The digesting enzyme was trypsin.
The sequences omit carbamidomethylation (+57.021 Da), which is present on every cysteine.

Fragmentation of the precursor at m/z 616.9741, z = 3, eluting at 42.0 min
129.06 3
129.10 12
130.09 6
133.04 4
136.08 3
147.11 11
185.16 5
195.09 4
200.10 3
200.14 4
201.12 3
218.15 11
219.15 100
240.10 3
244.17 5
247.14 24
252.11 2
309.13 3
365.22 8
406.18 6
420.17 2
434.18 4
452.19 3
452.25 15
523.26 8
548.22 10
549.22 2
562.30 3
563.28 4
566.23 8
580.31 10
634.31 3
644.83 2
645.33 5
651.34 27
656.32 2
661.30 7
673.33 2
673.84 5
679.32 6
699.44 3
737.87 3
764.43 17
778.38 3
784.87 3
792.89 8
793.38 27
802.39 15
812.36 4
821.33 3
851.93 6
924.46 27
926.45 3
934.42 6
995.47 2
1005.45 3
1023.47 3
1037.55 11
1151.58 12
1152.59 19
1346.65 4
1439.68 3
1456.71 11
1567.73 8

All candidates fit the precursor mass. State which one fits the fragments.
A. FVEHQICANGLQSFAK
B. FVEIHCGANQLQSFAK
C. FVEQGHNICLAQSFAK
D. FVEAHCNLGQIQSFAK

Result: C, FVEQGHNICLAQSFAK. Matches among the b and y ions: 6 for A, 6 for B, 14 for C and 6 for D.

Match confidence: 0.99
Matched peaks: 129.10 y1-H2O | 130.09 y1-NH3 | 133.04 immonium C(cam) | 147.11 y1 | 195.09 internal-GH | 200.10 internal-AQ | 200.14 y2-H2O | 201.12 y2-NH3 | 218.15 y2 | 219.15 a2 | 247.14 b2 | 252.11 internal-HN | 309.13 internal-GHN | 365.22 y3 | 452.19 internal-EQGH | 452.25 y4 | 562.30 y5-H2O | 563.28 y5-NH3 | 580.31 y5 | 634.31 y6-NH3 | 644.83 y11^2 | 651.34 y6 | 673.33 y12^2 | 764.43 y7 | 792.89 y14-H2O^2 | 793.38 y14-NH3^2 | 812.36 b7 | 924.46 y8 | 1037.55 y9 | 1151.58 y10 | 1456.71 y13-NH3